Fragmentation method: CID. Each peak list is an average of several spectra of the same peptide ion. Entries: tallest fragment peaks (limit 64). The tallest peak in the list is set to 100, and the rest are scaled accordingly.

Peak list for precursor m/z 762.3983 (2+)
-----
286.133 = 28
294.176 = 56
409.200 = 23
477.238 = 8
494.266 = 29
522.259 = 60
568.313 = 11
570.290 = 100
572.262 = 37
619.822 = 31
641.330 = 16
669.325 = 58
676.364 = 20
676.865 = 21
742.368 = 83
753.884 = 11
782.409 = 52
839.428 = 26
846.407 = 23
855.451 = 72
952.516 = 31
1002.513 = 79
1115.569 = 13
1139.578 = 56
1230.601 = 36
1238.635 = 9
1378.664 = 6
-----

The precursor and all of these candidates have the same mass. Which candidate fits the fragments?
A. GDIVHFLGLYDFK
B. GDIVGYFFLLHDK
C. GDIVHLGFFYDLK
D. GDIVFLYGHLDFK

A, that is, GDIVHFLGLYDFK. Matching the b and y ions to the spectrum gives 19 for A, 6 for B, 9 for C and 11 for D.

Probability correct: 99%
Peak labels: [(570.29, "y9²⁺"), (742.37, "y6"), (1002.51, "y8"), (855.45, "y7"), (522.26, "b5"), (669.33, "b6"), (1139.58, "y9"), (294.18, "y2"), (782.41, "b7"), (572.26, "y4"), (1230.60, "b11"), (619.82, "y10²⁺"), (952.52, "b9"), (494.27, "a5"), (286.13, "b3"), (839.43, "b8"), (409.20, "y3"), (676.87, "y11²⁺ 13C"), (676.36, "y11²⁺"), (641.33, "a6"), (1115.57, "b10"), (1238.64, "y10")]